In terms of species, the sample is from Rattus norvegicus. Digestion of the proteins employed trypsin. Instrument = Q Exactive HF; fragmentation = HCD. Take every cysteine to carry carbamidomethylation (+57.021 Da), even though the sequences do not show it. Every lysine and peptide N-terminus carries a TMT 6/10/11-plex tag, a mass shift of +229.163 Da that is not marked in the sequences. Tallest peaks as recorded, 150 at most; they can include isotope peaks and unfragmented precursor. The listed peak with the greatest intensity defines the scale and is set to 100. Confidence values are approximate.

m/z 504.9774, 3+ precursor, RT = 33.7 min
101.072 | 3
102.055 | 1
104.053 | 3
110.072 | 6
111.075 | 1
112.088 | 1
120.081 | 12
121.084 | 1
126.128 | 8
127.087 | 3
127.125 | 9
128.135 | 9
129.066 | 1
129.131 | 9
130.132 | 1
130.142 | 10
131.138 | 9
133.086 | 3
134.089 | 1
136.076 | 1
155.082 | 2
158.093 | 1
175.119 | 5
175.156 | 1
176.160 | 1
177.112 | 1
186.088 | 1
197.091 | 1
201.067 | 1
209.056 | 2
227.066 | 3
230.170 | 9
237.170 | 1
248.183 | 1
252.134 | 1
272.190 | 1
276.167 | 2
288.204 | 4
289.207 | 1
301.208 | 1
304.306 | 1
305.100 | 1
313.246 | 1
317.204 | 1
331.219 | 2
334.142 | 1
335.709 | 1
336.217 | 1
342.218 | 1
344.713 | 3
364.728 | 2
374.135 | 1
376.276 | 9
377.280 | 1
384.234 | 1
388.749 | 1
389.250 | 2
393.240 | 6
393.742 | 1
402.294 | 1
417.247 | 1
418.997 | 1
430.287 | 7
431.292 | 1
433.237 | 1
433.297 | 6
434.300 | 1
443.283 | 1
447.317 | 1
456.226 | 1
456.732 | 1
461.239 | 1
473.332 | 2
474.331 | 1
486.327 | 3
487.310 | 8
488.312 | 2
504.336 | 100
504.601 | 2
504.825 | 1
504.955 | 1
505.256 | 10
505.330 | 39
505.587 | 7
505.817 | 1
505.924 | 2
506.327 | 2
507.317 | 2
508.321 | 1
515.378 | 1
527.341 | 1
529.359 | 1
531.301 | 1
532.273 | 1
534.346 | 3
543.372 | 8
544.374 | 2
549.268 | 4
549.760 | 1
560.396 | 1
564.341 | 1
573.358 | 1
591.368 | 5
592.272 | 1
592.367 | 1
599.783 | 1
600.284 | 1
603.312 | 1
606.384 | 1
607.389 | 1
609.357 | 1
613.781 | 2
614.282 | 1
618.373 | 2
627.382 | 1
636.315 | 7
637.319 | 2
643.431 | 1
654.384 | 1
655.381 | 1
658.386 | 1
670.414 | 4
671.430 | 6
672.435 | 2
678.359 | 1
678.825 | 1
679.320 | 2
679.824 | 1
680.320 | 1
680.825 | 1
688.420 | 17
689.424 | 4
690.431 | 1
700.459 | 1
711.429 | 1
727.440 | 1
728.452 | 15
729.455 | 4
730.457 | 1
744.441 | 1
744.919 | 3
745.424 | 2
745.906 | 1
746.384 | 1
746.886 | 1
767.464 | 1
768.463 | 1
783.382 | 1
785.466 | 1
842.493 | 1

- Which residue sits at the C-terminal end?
  The residue is lysine (K).

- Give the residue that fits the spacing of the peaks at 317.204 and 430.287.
  The gap equals 113.083 and corresponds to leucine or isoleucine (L/I), which has a residue mass of 113.084.

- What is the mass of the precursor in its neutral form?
  By the relation M = (m/z − 1.00728) × 3, M is 1511.910 Da.

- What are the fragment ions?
  376.276 y1 +K | 433.297 y2 +G | 534.346 y3 +T | 591.368 y4 +G | 688.420 y5 +P | 344.713 y5++ | 785.466 y6 +P | 393.240 y6++ | 842.493 y7 +G | 317.204 b1 +S | 430.287 b2 +L | 543.372 b3 +I | 671.430 b4 +Q | 728.452 b5 +G | 573.358 y4-H2O | 670.414 y5-H2O | 335.709 y5-H2O++ | 767.464 y6-H2O | 384.234 y6-H2O++ | 711.429 b5-NH3 | 402.294 a2 | 515.378 a3 | 643.431 a4 | 700.459 a5 | 127.087 internal-GP-CO | 155.082 internal-GP | 158.093 internal-QG-CO | 186.088 internal-QG | 252.134 internal-GPP | 101.072 immonium Q | 230.170 whole tag | 126.128 reporter | 127.125 reporter | 128.135 reporter | 129.131 reporter | 130.132 reporter | 130.142 reporter | 131.138 reporter | 377.280 y1 13C | 393.742 y6++ 13C | 431.292 b2 13C | 434.300 y2 13C | 544.374 b3 13C | 592.367 y4 13C | 672.435 b4 13C | 689.424 y5 13C | 690.431 y5 13C2 | 729.455 b5 13C | 730.457 b5 13C2

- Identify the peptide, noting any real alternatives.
  SLIQGPPGTGK
Posterior probability: 99%
Next best: none in contention

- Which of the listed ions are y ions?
  y1, y2, y3, y4, y5, y6 and y7.

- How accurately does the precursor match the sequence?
  theoretical_mz=504.9765; error=+1.7 ppm.

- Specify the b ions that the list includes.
  b1, b2, b3, b4 and b5.